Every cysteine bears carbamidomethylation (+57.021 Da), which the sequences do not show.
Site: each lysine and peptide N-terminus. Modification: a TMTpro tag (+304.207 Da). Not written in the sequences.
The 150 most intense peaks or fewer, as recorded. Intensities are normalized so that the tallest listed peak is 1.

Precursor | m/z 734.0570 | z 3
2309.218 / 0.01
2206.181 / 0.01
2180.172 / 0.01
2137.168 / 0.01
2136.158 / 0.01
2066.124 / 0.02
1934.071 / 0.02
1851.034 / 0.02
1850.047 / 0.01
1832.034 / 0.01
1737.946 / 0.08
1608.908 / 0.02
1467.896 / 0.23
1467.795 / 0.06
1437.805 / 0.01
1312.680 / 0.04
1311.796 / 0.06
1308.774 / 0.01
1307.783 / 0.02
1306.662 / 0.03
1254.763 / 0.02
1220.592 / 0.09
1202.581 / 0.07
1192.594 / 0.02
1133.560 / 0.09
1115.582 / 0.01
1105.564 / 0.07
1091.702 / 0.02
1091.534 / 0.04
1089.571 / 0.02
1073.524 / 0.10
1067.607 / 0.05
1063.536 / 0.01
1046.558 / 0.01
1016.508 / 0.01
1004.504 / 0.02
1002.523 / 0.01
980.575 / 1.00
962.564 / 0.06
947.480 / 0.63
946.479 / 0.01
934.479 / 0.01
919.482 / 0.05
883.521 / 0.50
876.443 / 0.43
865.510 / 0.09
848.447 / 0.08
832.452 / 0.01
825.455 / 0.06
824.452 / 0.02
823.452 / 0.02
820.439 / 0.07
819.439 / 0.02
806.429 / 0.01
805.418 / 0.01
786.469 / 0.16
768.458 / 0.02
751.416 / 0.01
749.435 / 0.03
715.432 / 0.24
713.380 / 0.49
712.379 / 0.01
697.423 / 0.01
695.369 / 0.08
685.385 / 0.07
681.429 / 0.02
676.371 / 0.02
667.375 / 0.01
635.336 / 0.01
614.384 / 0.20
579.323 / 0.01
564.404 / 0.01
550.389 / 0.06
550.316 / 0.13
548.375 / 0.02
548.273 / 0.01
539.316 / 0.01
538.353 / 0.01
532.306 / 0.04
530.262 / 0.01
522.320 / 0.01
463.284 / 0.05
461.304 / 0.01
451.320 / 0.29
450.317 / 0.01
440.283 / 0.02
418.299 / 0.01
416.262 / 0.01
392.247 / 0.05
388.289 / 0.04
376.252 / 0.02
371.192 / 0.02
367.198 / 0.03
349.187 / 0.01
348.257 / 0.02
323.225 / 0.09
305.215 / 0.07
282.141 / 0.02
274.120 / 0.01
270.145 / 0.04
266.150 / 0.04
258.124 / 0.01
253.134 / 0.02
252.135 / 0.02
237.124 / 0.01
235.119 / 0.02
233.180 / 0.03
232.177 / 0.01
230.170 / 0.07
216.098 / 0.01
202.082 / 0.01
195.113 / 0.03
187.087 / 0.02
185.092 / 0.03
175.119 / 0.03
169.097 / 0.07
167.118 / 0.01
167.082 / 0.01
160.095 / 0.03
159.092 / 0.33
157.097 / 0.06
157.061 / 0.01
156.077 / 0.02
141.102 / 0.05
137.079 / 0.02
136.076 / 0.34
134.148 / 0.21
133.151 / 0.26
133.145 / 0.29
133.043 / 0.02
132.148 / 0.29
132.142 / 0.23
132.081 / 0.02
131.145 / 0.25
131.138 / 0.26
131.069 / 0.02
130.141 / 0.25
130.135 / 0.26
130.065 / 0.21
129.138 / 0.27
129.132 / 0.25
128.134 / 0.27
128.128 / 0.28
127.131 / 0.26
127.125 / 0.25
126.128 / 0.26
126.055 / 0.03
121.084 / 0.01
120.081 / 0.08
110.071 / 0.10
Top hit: SASYYAWSPPATYK
Reliability: 0.99
PTMs: only the fixed ones
Elemental formula: C92[13C]14H152N18[15N]4O28
Theoretical neutral mass: 2199.1498 Da
Error: -0.3 ppm
Explained intensity: 81%
Bonds covered: 13 of 13
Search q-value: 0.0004
Neutral mass: 2199.149 Da
Residues whose order the peaks leave open: none
Ions assigned:
mz,ion
980.575,y6
947.480,b6
883.521,y5
713.380,b4
876.443,b5
136.076,immonium Y
159.092,immonium W
451.320,y1
133.145,reporter
132.148,reporter
128.128,reporter
129.138,reporter
128.134,reporter
130.135,reporter
126.128,reporter
127.131,reporter
133.151,reporter
131.138,reporter
129.132,reporter
130.141,reporter
131.145,reporter
127.125,reporter
715.432,y3
132.142,reporter
134.148,reporter
614.384,y2
786.469,y4
550.316,b3
1220.592,b8
1133.560,b7
865.510,y5-H2O
848.447,a5
695.369,b4-H2O
685.385,a4
169.097,int(PA)
1202.581,b8-H2O
1105.564,a7
305.215,tag ion
157.097,int(SP-CO)
962.564,y6-H2O
141.102,int(PA-CO)
463.284,b2
919.482,a6
1067.607,y7
392.247,b1
266.150,int(PPA)
532.306,b3-H2O
270.145,int(PAT)
185.092,int(SP)
367.198,int(PPAT)
195.113,int(PP)
160.095,immonium W isotope
1192.594,a8
768.458,y4-H2O
137.079,immonium Y isotope
252.135,int(PAT-H2O)
167.118,int(PP-CO)
274.120,int(WS)
530.262,int(PPATY)
258.124,int(AW)
522.320,a3
697.423,y3-H2O
167.082,int(SP-H2O)

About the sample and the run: The origin of the sample is Rattus norvegicus. Proteolysis was carried out with trypsin. Tandem mass spectra were obtained on Q Exactive HF.